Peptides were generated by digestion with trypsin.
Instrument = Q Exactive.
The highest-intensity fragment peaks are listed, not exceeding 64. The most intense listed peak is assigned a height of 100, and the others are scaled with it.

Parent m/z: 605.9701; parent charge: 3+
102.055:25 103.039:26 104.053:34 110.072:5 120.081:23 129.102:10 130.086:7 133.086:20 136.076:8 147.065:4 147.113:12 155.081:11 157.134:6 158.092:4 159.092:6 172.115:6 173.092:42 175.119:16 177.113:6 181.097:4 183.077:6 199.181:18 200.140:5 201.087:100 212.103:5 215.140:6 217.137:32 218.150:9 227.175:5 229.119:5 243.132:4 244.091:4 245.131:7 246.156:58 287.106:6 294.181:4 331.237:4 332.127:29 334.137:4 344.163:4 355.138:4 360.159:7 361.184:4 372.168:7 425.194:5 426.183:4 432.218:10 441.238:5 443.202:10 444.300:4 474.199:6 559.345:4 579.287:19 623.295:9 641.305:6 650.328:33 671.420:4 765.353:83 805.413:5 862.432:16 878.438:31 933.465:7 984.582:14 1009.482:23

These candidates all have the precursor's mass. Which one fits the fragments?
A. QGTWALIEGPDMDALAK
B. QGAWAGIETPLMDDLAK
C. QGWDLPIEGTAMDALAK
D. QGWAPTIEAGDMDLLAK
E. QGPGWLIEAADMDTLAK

Choose D, QGWAPTIEAGDMDLLAK. Matched fragment ions of the b and y series: 3 for A, 5 for B, 4 for C, 10 for D and 3 for E.

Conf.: firm
Fragment ions: imm(E) at 102.055; imm(M) at 104.053; y(1)-H2O at 129.102; y(1)-NH3 at 130.086; y(1) at 147.113; a(2) at 158.092; imm(W) at 159.092; y(2)-H2O at 200.140; y(2) at 218.150; y(3) at 331.237; b(3)-NH3 at 355.138; b(3) at 372.168; b(4)-H2O at 425.194; b(4) at 443.202; y(5) at 559.345; b(6)-H2O at 623.295; b(6) at 641.305; y(7) at 805.413; y(8) at 862.432; y(9) at 933.465